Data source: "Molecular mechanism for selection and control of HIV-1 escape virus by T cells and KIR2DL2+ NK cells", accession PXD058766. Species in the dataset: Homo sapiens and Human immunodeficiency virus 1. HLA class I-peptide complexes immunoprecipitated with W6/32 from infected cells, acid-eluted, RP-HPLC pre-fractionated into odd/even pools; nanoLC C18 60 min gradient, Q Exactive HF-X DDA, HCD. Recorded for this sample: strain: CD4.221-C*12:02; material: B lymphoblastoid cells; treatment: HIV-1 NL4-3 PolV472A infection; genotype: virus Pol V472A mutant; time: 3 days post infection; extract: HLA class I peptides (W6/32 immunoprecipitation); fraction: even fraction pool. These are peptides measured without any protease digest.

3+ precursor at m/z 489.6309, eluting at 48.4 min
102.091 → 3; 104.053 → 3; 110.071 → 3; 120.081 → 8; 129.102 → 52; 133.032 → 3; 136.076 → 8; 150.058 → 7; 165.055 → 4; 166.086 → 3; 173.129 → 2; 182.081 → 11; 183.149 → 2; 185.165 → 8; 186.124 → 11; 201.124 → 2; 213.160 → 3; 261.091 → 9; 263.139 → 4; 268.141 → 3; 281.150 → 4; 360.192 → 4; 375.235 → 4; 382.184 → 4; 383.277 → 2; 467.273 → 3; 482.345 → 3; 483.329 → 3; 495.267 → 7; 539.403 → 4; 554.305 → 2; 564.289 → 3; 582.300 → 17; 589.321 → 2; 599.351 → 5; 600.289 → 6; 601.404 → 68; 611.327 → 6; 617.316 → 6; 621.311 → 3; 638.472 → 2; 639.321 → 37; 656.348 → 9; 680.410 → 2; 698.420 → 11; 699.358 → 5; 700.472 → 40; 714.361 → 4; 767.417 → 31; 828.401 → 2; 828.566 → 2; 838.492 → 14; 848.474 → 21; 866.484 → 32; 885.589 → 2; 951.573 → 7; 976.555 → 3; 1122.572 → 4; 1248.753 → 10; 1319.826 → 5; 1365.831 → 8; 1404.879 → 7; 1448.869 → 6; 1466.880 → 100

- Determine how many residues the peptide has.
  The peptide is 13 residues long.

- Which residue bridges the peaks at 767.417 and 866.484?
  Spacing 99.067 -> valine (V), residue mass 99.068.

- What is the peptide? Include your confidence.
  [Gln->pyro-Glu]-QRNLSGKVILRVT 99%

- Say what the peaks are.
  internal VI-CO (185.165) | internal GK (186.124) | y_2-H2O (201.124) | internal VI (213.160) | b_2 (268.141) | y_3 (375.235) | b_3 (382.184) | internal ILR (383.277) | a_4 (467.273) | internal VILR (482.345) | b_4 (495.267) | a_5 (554.305) | b_5-H2O (564.289) | b_5 (582.300) | y_5 (601.404) | a_6 (611.327) | b_6-H2O (621.311) | b_6 (639.321) | y_6 (700.472) | b_7 (767.417) | y_7 (828.566) | a_8 (838.492) | b_8-H2O (848.474) | b_8 (866.484) | y_8 (885.589) | b_11 (1248.753) | p (1466.880)

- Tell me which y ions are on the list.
  y3, y5, y6, y7 and y8.

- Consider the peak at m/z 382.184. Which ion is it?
  The ion b_3 accounts for m/z 382.184: the first 3 residues (QRN), charge 1+.

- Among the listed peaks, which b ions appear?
  b2, b3, b4, b5, b6, b7, b8 and b11.